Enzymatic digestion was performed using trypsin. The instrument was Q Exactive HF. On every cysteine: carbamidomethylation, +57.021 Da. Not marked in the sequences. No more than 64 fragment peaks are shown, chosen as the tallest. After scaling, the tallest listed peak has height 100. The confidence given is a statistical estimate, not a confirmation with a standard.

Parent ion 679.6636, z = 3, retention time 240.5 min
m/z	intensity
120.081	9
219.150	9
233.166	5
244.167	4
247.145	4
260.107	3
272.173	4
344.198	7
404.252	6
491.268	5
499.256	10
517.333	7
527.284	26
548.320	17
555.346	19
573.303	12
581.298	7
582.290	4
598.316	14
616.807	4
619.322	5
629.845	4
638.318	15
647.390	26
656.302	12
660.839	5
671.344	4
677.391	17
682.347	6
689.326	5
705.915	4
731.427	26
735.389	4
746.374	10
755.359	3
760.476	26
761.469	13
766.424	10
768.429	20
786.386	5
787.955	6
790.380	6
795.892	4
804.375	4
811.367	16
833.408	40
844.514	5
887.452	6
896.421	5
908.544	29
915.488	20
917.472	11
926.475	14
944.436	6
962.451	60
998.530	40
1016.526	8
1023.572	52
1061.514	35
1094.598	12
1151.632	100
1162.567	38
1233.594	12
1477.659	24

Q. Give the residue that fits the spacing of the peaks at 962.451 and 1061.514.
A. That is a gap of 99.063, so it matches valine (V) (residue mass 99.068).

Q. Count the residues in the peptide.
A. Residue count: 17.

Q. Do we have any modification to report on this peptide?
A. No modifications to list.

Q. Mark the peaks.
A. 746.37 -> y5+, 833.41 -> y6+ +S, 962.45 -> y7+ +E, 1061.51 -> y8+ +V, 1162.57 -> y9+ +T, 1233.59 -> y10+ +A, 1477.66 -> y12+ +ED, 795.89 -> y13++ +L, 247.15 -> b2+ +FV, 804.38 -> b7+, 581.30 -> y4-H2O+, 582.29 -> y4-NH3+, 944.44 -> y7-H2O+, 671.34 -> b6-H2O+, 219.15 -> a2+, 120.08 -> Imm-F

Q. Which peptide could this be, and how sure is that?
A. FVEALEDATVESFTHWR
Conf.: 0.99